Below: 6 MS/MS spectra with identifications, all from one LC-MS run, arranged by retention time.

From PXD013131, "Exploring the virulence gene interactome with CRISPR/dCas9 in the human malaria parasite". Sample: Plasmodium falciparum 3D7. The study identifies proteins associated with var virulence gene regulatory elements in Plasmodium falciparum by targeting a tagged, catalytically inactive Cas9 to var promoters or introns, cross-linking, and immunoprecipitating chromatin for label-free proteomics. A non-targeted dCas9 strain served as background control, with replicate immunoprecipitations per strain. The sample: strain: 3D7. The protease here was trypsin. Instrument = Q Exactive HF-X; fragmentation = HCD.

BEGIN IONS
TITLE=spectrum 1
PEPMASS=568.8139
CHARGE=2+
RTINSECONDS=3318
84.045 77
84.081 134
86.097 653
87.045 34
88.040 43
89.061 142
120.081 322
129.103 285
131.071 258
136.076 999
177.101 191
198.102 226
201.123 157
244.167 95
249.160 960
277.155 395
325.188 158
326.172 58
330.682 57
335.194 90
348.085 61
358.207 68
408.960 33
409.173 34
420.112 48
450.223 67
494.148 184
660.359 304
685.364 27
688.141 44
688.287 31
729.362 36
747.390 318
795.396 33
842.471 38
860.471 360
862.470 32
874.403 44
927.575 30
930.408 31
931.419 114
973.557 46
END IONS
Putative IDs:
1. YLLSPIDTSK | almost certain
Formula: C52H85N11O17 | Bonds covered: 6 of 9 | Measured neutral mass: 1135.613 Da | Order taken from the database: P5-I6, T8-K10
Assignments: imm. K-NH3 at 84.081, imm. L/I at 86.097, imm. D at 88.040, y1-H2O at 129.103, imm. Y at 136.076, LS internal at 201.123, a2 at 249.160, b2 at 277.155, PID internal at 326.172, y6^2 at 330.682, y3 at 335.194, y4 at 450.223, y6 at 660.359, y7 at 747.390, y8-H2O at 842.471, y8 at 860.471, y9 at 973.557

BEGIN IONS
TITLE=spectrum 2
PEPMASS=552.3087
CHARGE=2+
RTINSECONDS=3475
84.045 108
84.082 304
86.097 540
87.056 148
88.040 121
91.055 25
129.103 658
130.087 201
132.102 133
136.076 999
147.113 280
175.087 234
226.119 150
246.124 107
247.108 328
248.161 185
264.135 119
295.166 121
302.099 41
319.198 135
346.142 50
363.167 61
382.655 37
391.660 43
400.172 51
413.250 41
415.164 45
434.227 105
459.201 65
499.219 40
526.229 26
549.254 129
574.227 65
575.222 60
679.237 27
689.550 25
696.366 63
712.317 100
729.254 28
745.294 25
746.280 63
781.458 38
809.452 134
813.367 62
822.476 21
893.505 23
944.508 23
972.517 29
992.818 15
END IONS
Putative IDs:
1. KGNIPEGLYL | highly likely
Formula: C51H82N12O15 | Bonds covered: 4 of 9 | Measured neutral mass: 1102.603 Da | Order taken from the database: K1-I4, P5-G7
Assignments: imm. E-H2O at 84.045, imm. K-NH3 at 84.082, imm. L/I at 86.097, imm. N at 87.056, y1 at 132.102, imm. Y at 136.076, y2 at 295.166, b4 at 413.250, b7 at 696.366, a8 at 781.458, b8 at 809.452, b9 at 972.517

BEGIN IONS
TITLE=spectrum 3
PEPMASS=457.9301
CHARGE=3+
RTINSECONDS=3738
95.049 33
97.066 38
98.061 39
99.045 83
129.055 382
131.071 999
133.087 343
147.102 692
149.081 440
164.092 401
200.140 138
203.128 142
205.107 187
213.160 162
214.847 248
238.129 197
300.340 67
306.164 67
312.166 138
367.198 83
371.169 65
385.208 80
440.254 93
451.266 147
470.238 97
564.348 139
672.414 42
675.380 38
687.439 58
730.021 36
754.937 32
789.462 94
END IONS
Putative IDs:
1. NQQVLPQLYIR | highly likely
Formula: C62H102N18O17 | Bonds covered: 5 of 10 | Measured neutral mass: 1370.768 Da | Order taken from the database: N1-Q3, P6-Q7, Y9-R11
Assignments: b3 at 371.169, y3 at 451.266, b4 at 470.238, y4 at 564.348, y5-NH3 at 675.380, y6 at 789.462

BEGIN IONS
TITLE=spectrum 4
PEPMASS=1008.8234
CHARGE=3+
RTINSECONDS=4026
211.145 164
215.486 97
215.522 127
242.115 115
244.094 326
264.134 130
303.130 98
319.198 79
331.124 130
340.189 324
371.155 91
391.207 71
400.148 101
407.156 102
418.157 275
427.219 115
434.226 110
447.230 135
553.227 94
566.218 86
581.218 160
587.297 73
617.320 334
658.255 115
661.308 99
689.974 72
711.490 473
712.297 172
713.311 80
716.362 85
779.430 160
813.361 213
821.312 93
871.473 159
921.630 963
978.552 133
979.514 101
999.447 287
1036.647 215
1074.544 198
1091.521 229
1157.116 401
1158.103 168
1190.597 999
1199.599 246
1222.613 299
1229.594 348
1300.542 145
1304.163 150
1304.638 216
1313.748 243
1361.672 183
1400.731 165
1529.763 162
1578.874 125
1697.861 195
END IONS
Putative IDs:
1. SSQDYMNNELTYGAHNYDPIPVVLKR | highly likely
Formula: C133H202N36O43S | Bonds covered: 11 of 25 | Measured neutral mass: 3023.448 Da | Order taken from the database: S1-Q3, N7-E9, L10-T11, G13-H15, N16-Y17, P19-I20, P21-R26
Assignments: b3 at 303.130, SQD internal at 331.124, b4-H2O at 400.148, QDY internal at 407.156, b4 at 418.157, a5 at 553.227, b5 at 581.218, y6 at 711.490, y15^2 at 871.473, y8 at 921.630, y17^2 at 978.552, y9 at 1036.647, y20^2 at 1157.116, y21^2 at 1222.613, y22^2 at 1304.163, y11 at 1313.748, y23^2 at 1361.672, y14 at 1578.874

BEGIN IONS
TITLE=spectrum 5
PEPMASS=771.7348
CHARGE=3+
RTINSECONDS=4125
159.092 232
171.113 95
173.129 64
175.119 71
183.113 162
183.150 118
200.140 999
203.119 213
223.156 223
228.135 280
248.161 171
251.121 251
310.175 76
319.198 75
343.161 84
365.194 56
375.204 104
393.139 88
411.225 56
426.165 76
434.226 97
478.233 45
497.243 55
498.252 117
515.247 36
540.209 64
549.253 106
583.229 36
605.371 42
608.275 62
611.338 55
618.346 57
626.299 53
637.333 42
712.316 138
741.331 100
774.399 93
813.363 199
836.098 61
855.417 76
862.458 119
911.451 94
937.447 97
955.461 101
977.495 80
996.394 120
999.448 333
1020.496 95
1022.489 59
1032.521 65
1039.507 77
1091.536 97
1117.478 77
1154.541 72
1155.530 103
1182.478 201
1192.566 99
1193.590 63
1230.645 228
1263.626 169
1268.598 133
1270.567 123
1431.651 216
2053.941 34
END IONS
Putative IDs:
1. HINFNDLTKPINADDIMITK | highly likely
Formula: C102H165N27O32S | Bonds covered: 9 of 19 | Measured neutral mass: 2312.183 Da | Order taken from the database: H1-N3, F4-N5, L7-T8, P10-I11, N12-D15, M17-I18, T19-K20
Assignments: a2 at 223.156, y2 at 248.161, b3 at 365.194, b8^2 at 478.233, y5 at 605.371, b5 at 626.299, b6 at 741.331, b16^2 at 911.451, b8-H2O at 937.447, b8 at 955.461, y9 at 1020.496, y11 at 1230.645

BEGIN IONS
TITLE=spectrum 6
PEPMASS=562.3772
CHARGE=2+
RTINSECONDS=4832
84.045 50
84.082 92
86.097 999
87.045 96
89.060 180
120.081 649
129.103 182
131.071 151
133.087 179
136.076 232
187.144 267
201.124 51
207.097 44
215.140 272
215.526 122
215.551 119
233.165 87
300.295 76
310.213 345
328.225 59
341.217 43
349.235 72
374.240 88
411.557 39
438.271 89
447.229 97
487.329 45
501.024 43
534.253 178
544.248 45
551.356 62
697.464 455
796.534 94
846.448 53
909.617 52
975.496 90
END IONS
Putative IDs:
1. LTIVPLLNIK | almost certain
Formula: C54H98N12O13 | Bonds covered: 5 of 9 | Measured neutral mass: 1122.740 Da | Order taken from the database: L1-T2, P5-L6, N8-K10
Assignments: imm. K-NH3 at 84.082, imm. L/I at 86.097, y1-H2O at 129.103, a2 at 187.144, b2 at 215.140, b3-H2O at 310.213, b3 at 328.225, LLN internal at 341.217, y6^2 at 349.235, y3 at 374.240, PLLN internal at 438.271, y4 at 487.329, PLLNI internal at 551.356, y6 at 697.464, y7 at 796.534, y8 at 909.617